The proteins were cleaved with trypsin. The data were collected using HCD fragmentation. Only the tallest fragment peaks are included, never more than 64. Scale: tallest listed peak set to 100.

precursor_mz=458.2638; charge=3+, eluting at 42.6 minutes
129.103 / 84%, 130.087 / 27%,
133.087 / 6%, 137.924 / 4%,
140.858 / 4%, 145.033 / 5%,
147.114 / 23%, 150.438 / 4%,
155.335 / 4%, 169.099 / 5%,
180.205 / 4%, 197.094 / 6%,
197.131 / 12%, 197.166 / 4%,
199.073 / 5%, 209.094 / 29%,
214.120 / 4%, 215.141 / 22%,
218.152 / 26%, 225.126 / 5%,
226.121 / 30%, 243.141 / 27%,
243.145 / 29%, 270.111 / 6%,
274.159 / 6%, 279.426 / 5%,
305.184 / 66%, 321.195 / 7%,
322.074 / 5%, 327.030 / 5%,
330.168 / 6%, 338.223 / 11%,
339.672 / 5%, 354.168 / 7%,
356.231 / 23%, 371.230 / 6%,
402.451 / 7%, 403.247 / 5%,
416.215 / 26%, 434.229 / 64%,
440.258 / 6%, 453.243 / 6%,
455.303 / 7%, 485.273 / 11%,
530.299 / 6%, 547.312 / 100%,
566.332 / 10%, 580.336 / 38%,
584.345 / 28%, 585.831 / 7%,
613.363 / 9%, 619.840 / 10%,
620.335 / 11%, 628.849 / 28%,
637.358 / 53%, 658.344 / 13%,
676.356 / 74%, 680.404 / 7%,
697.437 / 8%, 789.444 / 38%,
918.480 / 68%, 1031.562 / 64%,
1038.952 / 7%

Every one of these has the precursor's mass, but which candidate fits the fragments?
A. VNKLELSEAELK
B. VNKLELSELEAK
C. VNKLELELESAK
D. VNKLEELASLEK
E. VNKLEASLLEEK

C, i.e. VNKLELELESAK. Tally of matched b and y ions: 11 for A, 12 for B, 16 for C, 11 for D and 9 for E.

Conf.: 99%
Fragment ions: y1-H2O 129.103 | y1-NH3 130.087 | y1 147.114 | b2-NH3 197.094 | b2 214.120 | y2 218.152 | int NK 243.145 | y5 2+ 274.159 | y3 305.184 | y6-NH3 2+ 330.168 | int NKL 356.231 | int KLE 371.230 | y4-H2O 416.215 | y4 434.229 | b4 455.303 | int NKLE 485.273 | y5 547.312 | b5-H2O 566.332 | y10 2+ 580.336 | b5 584.345 | y11-NH3 2+ 628.849 | y11 2+ 637.358 | y6-H2O 658.344 | y6 676.356 | b6-NH3 680.404 | b6 697.437 | y7 789.444 | y8 918.480 | y9 1031.562